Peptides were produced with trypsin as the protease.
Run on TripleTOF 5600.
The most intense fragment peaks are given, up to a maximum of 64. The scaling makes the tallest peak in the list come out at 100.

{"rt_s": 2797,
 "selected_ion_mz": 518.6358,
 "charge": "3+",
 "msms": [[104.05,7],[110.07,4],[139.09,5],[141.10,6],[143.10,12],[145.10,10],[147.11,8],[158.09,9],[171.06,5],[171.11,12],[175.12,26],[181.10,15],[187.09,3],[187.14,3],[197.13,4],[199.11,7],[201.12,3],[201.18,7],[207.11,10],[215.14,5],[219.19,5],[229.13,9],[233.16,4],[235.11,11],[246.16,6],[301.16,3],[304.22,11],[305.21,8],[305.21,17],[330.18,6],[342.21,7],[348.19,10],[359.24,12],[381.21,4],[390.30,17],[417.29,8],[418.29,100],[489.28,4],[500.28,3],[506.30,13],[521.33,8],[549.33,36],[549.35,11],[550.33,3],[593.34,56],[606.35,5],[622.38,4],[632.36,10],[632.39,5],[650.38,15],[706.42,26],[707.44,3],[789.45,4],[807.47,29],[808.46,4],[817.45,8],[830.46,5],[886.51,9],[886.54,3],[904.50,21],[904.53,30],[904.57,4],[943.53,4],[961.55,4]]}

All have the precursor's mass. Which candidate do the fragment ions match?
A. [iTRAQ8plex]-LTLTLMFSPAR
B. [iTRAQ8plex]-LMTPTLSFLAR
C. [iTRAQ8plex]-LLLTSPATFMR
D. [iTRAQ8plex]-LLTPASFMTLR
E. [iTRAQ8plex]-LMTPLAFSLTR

Option: B; peptide: [iTRAQ8plex]-LMTPTLSFLAR.

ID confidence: almost certain
Fragment assignments: Imm-M = 104.05 | y1-NH3+ = 158.09 | TP-CO internal = 171.11 | y1+ = 175.12 | TP-H2O internal = 181.10 | TL-CO internal = 187.14 | TL-H2O internal = 197.13 | TP internal = 199.11 | LS internal = 201.12 | SF-CO internal = 207.11 | TL internal = 215.14 | y2-NH3+ = 229.13 | SF internal = 235.11 | y2+ = 246.16 | LSF-H2O internal = 330.18 | y3-NH3+ = 342.21 | LSF internal = 348.19 | y3+ = 359.24 | a1+ = 390.30 | b1+ = 418.29 | y4-NH3+ = 489.28 | y4+ = 506.30 | a2+ = 521.33 | b2+ = 549.33 | y5+ = 593.34 | a3+ = 622.38 | b3-H2O+ = 632.36 | b3+ = 650.38 | y6+ = 706.42 | y7-H2O+ = 789.45 | y7+ = 807.47 | b5-H2O+ = 830.46 | y8-H2O+ = 886.51 | y8+ = 904.53 | b6+ = 961.55